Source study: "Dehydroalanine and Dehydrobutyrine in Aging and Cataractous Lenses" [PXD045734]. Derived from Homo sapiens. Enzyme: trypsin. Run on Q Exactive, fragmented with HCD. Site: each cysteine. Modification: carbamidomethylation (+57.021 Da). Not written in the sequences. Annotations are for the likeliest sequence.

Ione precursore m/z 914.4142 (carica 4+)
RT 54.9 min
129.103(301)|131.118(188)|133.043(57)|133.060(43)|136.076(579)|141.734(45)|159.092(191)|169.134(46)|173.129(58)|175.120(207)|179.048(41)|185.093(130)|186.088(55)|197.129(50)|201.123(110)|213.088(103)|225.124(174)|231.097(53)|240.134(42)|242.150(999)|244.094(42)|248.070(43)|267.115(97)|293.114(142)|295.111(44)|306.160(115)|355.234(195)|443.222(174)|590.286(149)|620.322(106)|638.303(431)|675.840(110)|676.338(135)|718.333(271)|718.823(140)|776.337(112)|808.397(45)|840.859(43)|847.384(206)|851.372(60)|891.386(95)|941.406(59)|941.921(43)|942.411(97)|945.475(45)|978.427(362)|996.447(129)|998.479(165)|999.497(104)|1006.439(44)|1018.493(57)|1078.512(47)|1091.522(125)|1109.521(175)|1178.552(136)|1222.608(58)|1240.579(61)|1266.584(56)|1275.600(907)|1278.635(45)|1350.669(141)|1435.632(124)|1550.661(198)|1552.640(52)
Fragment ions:
| m/z | ion |
|---|---|
| 175.120 | y1 +R |
| 306.160 | y2 +M |
| 443.222 | y3 +H |
| 590.286 | y4 +F |
| 847.384 | y6 +EQ |
| 978.427 | y7 +M |
| 1091.522 | y8 +I |
| 1178.552 | y9 +S |
| 1275.600 | y10 +P |
| 638.303 | y10²⁺ |
| 1435.632 | y11 +C |
| 1550.661 | y12 +D |
| 941.406 | y15²⁺ +TTE |
| 242.150 | b2 +IQ |
| 355.234 | b3 +I |
| 1222.608 | b11 |
| 1350.669 | b12 +Q |
| 675.840 | b12²⁺ |
| 225.124 | b2-NH3 |
| 173.129 | int SI-CO |
| 185.093 | int PS |
| 186.088 | int GQ |
| 201.123 | int SI |
| 213.088 | int ET-H2O |
| 231.097 | int ET |
| 267.115 | int MY-CO |
| 293.114 | int YE |
| 295.111 | int MY |
| 133.043 | C(cam) immonium |
| 136.076 | Y immonium |
| 676.338 | b12²⁺ 13C |
Candidate: IQIFEKGDFSGQMYETTEDCPSIMEQFHMR 99%
Modifications: only the fixed ones | Chemical formula: C158H236N40O52S4 | Calculated monoisotopic mass: 3653.5935 Da | Share of listed intensity explained: 68% | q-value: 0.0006 | Protein match: Gamma-crystallin S (CRYGS, P22914) | Protein positions: 96-125 | Observed mass: 3653.628 Da | Order taken from the database: I1-Q2, F4-G11, M13-E15, T16-E18, E25-Q26